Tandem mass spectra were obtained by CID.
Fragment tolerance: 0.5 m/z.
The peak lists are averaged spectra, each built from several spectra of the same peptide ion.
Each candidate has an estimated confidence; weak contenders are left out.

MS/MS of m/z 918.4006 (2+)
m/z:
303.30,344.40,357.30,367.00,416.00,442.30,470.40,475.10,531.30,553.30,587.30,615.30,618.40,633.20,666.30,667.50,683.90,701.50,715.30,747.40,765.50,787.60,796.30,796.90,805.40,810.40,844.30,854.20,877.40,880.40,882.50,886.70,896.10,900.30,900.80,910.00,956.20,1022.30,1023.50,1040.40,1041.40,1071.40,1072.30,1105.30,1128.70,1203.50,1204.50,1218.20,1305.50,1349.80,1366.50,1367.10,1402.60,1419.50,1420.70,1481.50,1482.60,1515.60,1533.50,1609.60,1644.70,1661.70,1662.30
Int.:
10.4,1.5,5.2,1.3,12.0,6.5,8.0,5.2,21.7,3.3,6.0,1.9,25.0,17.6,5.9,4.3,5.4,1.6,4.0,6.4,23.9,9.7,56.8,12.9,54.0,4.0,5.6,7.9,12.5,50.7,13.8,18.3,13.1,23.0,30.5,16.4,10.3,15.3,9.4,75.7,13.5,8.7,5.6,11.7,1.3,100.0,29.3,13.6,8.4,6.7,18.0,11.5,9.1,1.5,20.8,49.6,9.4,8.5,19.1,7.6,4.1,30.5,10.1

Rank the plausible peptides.
* IIQDYYC[Carbamidomethyl]DM[Oxidation]SDLQR (prob. 99%)

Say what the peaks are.
303.30 → y2
416.00 → y3
442.30 → a4
470.40 → b4
531.30 → y4
615.30 → b5-H2O
618.40 → y5
633.20 → b5
683.90 → y10(2+)
747.40 → y6-H2O
765.50 → y6
796.30 → b6
805.40 → y12(2+)
880.40 → y7
956.20 → b7
1022.30 → y8-H2O
1040.40 → y8
1041.40 → y8 iso1
1071.40 → b8
1072.30 → b8 iso1
1203.50 → y9
1204.50 → y9 iso1
1305.50 → b10
1366.50 → y10
1402.60 → b11-H2O
1420.70 → b11
1481.50 → y11
1482.60 → y11 iso1
1515.60 → b12-H2O
1533.50 → b12
1609.60 → y12
1644.70 → b13-NH3
1661.70 → b13

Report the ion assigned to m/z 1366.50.
The identity of the m/z 1366.50 peak is y10: the last 10 residues (YYCDMSDLQR), charge 1+.